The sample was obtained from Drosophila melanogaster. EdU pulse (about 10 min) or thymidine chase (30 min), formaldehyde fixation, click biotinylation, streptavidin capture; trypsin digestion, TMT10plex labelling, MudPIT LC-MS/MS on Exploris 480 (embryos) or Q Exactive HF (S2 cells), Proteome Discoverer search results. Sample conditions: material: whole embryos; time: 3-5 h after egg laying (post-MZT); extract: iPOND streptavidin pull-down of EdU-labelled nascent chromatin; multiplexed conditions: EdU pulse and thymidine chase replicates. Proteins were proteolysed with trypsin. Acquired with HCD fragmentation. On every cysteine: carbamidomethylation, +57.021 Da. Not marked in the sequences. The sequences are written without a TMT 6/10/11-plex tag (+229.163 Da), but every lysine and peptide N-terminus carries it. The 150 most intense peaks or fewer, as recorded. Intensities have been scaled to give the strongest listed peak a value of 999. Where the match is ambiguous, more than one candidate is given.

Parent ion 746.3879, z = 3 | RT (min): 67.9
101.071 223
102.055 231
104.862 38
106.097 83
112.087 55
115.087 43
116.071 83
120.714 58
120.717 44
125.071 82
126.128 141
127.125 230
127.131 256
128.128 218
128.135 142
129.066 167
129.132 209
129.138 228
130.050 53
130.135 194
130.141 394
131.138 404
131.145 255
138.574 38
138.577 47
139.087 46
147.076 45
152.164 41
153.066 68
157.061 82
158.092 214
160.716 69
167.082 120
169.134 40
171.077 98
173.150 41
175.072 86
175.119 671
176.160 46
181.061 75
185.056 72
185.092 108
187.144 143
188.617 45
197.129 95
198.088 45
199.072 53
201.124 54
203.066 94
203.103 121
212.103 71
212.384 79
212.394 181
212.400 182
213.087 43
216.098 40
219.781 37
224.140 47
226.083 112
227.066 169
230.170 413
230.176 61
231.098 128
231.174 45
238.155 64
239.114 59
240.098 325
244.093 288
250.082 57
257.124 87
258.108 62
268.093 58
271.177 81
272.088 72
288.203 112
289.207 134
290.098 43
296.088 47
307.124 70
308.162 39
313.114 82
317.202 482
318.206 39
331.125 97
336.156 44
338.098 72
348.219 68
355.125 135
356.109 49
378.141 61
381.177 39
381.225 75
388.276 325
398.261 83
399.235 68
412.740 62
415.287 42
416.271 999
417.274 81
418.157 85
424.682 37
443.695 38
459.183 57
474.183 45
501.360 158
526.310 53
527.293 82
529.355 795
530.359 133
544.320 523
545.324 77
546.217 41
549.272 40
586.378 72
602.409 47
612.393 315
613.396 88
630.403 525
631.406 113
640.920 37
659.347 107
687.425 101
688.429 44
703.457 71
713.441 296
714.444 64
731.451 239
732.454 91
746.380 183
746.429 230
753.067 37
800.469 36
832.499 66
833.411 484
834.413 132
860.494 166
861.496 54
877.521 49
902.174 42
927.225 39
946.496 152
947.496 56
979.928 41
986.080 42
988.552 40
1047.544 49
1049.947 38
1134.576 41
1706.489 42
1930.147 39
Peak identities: 175.119 -> y1 | 288.203 -> y2 | 544.320 -> y4 | 659.347 -> y5 | 833.411 -> y7 | 946.496 -> y8 | 1047.544 -> y9 | 1134.576 -> y10 | 317.202 -> b1 | 416.271 -> b2 | 529.355 -> b3 | 630.403 -> b4 | 731.451 -> b5 | 860.494 -> b6 | 988.552 -> b7 | 158.092 -> y1-NH3 | 271.177 -> y2-NH3 | 399.235 -> y3-NH3 | 526.310 -> y4-H2O | 527.293 -> y4-NH3 | 398.261 -> b2-H2O | 612.393 -> b4-H2O | 713.441 -> b5-H2O | 289.207 -> a1 | 388.276 -> a2 | 501.360 -> a3 | 602.409 -> a4 | 703.457 -> a5 | 832.499 -> a6 | 147.076 -> int. SS-CO | 157.061 -> int. SS-H2O | 175.072 -> int. SS | 185.056 -> int. DS-H2O | 185.092 -> int. TT-H2O | 201.124 -> int. IS | 203.066 -> int. DS | 203.103 -> int. TT | 213.087 -> int. TE-H2O | 216.098 -> int. QD-CO | 231.098 -> int. TE | 240.098 -> int. EQ-H2O | 244.093 -> int. QD | 257.124 -> int. QQ | 258.108 -> int. EQ | 272.088 -> int. SSD-H2O | 290.098 -> int. SSD | 313.114 -> int. QDS-H2O | 331.125 -> int. QDS | 418.157 -> int. SSDQ | 459.183 -> int. SDQQ | 474.183 -> int. TEQD | 101.071 -> Imm-Q | 102.055 -> Imm-E | 112.087 -> Imm-R-NH3 | 230.170 -> tag ion | 126.128 -> reporter | 127.125 -> reporter | 127.131 -> reporter | 128.128 -> reporter | 128.135 -> reporter | 129.132 -> reporter | 129.138 -> reporter | 130.135 -> reporter | 130.141 -> reporter | 131.138 -> reporter | 131.145 -> reporter | 231.174 -> tag ion M+1 | 318.206 -> b1 M+1 | 417.274 -> b2 M+1 | 530.359 -> b3 M+1 | 545.324 -> y4 M+1 | 613.396 -> b4-H2O M+1 | 631.406 -> b4 M+1 | 714.444 -> b5-H2O M+1 | 732.454 -> b5 M+1 | 834.413 -> y7 M+1 | 861.496 -> b6 M+1 | 947.496 -> y8 M+1
Candidates:
1) SVLTTEQDSTISSDQQLR (0.99)
Mods: only the fixed ones
Calculated monoisotopic mass: 2236.1386 Da
Mass error: +1.5 ppm
Bond coverage: 15 of 17
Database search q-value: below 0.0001
From protein: DNA polymerase alpha catalytic subunit (PolA1, P26019)
Position in protein: 346-363
Protein's organism: Drosophila melanogaster
Neutral mass: 2236.142 Da